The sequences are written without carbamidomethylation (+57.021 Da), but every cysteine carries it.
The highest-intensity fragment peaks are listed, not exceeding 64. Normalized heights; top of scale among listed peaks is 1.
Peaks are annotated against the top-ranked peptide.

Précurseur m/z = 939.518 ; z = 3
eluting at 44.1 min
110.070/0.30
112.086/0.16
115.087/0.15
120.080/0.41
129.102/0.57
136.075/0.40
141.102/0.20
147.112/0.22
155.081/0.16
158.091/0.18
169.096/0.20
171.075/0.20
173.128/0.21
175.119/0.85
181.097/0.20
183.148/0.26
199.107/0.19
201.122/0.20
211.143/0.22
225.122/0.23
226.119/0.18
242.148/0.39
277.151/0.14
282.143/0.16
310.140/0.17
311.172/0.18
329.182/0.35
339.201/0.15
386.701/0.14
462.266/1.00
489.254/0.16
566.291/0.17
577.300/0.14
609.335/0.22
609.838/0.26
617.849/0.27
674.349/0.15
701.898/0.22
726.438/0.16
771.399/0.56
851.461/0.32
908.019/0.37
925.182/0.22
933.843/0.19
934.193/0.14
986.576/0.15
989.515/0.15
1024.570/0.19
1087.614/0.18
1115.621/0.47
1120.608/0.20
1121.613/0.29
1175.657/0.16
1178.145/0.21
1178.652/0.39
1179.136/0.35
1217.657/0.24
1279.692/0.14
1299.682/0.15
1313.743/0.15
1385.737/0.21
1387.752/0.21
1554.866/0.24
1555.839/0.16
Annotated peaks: y1 (175.119); y4 (462.266); y5 (577.300); y6 (674.349); y7 (771.399); y11^2 (617.849); y13^2 (701.898); y16^2 (851.461); y18^2 (989.515); b2 (242.148); b3 (329.182); b6 (726.438); b8 (986.576); b9 (1115.621); b11 (1313.743); b21^2 (1178.145); y1-NH3 (158.091); y10-NH3 (1120.608); y11-NH3 (1217.657); y11-NH3^2 (609.335); y13-NH3 (1385.737); y21-H2O^2 (1179.136); y23-NH3^2 (1279.692); b2-NH3 (225.122); b3-H2O (311.172); precursor-NH3^3 (933.843); int(PA-CO) (141.102); int(PA) (169.096); int(SL-CO) (173.128); int(PT-H2O) (181.097); int(PL-CO) (183.148); int(PT) (199.107); int(SL) (201.122); int(PL) (211.143); int(PPD) (310.140); imm(R-NH3) (112.086); imm(F) (120.080); y11-NH3^2+i (609.838); b21^2+i (1178.652)
Ranked matches:
  LQSLQRLFEPTTPAPPLRPPDSLSR - 0.99
Elemental formula: C126H206N36O37; Intensity explained: 66%; Bonds covered: 14 of 24

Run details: Experimental condition: run type: standard. These are HCD spectra. Material: synthetic peptides.